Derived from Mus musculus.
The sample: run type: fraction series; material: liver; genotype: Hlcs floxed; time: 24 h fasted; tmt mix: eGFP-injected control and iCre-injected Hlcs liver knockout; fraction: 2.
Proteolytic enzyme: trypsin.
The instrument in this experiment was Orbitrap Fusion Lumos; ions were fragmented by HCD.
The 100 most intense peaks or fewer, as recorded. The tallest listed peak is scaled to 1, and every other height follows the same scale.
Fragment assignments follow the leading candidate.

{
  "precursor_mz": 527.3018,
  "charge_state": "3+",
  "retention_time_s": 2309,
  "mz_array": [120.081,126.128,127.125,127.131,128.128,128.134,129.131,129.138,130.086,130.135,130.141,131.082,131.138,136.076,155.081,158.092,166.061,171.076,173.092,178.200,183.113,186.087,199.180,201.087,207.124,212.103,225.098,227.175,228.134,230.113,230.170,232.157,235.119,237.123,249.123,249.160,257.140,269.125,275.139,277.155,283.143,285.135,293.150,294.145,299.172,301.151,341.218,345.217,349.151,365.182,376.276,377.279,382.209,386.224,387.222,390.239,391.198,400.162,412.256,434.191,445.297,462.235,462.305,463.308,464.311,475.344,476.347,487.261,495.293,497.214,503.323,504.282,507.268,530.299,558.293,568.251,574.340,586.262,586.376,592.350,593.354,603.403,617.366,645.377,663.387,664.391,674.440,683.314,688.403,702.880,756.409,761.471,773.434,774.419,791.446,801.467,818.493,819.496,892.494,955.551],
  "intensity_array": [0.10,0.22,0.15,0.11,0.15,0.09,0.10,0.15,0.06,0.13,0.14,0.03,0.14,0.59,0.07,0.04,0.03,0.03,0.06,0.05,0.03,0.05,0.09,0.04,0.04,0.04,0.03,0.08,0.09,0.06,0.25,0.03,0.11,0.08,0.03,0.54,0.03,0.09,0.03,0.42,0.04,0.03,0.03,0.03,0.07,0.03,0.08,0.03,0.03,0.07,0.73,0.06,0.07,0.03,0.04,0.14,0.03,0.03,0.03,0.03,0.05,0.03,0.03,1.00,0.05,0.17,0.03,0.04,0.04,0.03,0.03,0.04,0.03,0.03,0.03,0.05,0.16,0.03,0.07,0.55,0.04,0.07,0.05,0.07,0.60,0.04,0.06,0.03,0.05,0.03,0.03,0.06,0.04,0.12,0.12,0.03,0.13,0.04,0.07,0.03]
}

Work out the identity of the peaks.
376.276 is y1, 463.308 is y2, 232.157 is y2++, 592.350 is y3, 663.387 is y4, 791.446 is y5, 892.494 is y6, 277.155 is b2, 390.239 is b3, 503.323 is b4, 617.366 is b5, 688.403 is b6, 445.297 is y2-H2O, 574.340 is y3-H2O, 645.377 is y4-H2O, 773.434 is y5-H2O, 774.419 is y5-NH3, 387.222 is y5-H2O++, 249.160 is a2, 155.081 is internal-AT-H2O, 158.092 is internal-NA-CO, 173.092 is internal-AT, 186.087 is internal-NA, 199.180 is internal-LI-CO, 201.087 is internal-AE, 212.103 is internal-TQ-H2O, 227.175 is internal-LI, 228.134 is internal-LN, 230.113 is internal-TQ, 283.143 is internal-ATQ-H2O, 299.172 is internal-LNA, 301.151 is internal-ATQ, 341.218 is internal-ILN, 412.256 is internal-ILNA, 136.076 is imm Y, 230.170 is intact tag, 126.128 is reporter, 127.125 is reporter, 127.131 is reporter, 128.128 is reporter, 128.134 is reporter, 129.131 is reporter, 129.138 is reporter, 130.135 is reporter, 130.141 is reporter, 131.138 is reporter, 377.279 is y1 isotope, 464.311 is y2 isotope, 593.354 is y3 isotope, 664.391 is y4 isotope

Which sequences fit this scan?
YLILNATQAESK[+229.1629]
Chance of being right: 99%
Other candidates: none

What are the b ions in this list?
b2, b3, b4, b5 and b6.

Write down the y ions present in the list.
y1, y2, y3, y4, y5 and y6.